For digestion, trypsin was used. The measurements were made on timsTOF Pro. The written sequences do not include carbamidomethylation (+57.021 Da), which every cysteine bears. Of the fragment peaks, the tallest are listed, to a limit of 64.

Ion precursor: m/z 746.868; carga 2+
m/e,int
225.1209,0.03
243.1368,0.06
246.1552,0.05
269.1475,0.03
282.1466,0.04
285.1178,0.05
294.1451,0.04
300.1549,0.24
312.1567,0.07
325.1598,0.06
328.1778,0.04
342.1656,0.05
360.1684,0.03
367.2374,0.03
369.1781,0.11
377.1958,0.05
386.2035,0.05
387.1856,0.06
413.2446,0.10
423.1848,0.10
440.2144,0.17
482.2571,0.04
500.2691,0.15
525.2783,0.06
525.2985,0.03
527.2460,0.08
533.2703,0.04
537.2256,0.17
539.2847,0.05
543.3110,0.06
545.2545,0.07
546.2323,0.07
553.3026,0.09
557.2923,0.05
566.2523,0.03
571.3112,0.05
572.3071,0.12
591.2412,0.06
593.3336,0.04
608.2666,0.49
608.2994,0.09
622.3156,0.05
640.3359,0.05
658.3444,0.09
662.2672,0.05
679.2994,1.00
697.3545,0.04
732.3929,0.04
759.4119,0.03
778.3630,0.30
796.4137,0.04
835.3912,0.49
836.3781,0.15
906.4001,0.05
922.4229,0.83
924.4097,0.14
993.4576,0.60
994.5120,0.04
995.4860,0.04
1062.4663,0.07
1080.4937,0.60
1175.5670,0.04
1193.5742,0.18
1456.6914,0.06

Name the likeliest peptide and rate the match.
GLELSASGVAACMAR [near certain, 99%]

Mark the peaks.
y2 at 246.1552, b3-H2O at 282.1466, b3 at 300.1549, y3-NH3 at 360.1684, y3 at 377.1958, b5-H2O at 482.2571, b5 at 500.2691, y4 at 537.2256, a6 at 543.3110, b6-H2O at 553.3026, b6 at 571.3112, y5-NH3 at 591.2412, y5 at 608.2666, b7-H2O at 640.3359, b7 at 658.3444, y6-NH3 at 662.2672, y6 at 679.2994, b8-H2O at 697.3545, y7 at 778.3630, b9-H2O at 796.4137, y8 at 835.3912, y9 at 922.4229, y10 at 993.4576, y11 at 1080.4937, y12-H2O at 1175.5670, y12 at 1193.5742

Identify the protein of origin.
Methyltransferase (CCNA_00558, A0A0H3C502), residues 46 to 60.

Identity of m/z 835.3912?
The peak at m/z 835.3912 belongs to y8, i.e. the last 8 residues (GVAACMAR), charge 1+.

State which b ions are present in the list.
b3, b5, b6 and b7.

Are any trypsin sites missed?
The peptide contains none.